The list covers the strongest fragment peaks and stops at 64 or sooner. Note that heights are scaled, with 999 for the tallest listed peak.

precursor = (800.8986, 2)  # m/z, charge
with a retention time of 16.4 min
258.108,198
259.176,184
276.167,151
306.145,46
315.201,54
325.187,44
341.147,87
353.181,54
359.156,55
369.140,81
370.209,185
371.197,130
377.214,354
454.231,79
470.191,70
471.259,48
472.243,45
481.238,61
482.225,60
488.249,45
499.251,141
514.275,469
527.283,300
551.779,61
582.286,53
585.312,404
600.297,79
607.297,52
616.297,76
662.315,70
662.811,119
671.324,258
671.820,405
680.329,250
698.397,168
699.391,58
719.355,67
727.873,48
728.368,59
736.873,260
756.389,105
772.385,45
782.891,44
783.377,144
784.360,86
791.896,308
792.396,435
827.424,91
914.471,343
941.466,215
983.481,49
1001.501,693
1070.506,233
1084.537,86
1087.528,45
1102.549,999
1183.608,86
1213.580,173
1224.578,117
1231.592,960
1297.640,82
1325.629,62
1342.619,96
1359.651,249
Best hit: GALQETSDTLAHTTR
Confidence: confident
Alternatives: -
Modified residues: none
Calculated mass: 1599.7853 Da
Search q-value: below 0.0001
Stretches of unproven order: D8-T9, T14-R15
Peak assignments:
258.11 QE internal
276.17 y2
341.15 QET-18 internal
353.18 b4-17
359.16 QET internal
370.21 b4
377.21 y3
471.26 a5
472.24 LQET internal
481.24 b5-18
482.23 b5-17
499.25 b5
514.28 y4
551.78 y10^2+
582.29 b6-18
585.31 y5
600.30 b6
607.30 y11-18^2+
616.30 y11^2+
671.32 y12-18^2+
671.82 y12-17^2+
680.33 y12^2+
698.40 y6
727.87 y13-18^2+
736.87 y13^2+
772.39 y14^2+
791.90 precursor-18^2+
792.40 precursor-18^2+ 13C
914.47 y8
1001.50 y9
1070.51 b11-17
1084.54 y10-18
1087.53 b11
1102.55 y10
1213.58 y11-18
1224.58 b12
1231.59 y11
1297.64 a13
1325.63 b13
1342.62 y12-17
1359.65 y12

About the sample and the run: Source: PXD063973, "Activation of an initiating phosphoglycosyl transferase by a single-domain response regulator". Organism(s): Myxococcus xanthus DK 1622. Proteolytic enzyme: trypsin. MS2 spectra: HCD, acquired on Orbitrap Exploris 480.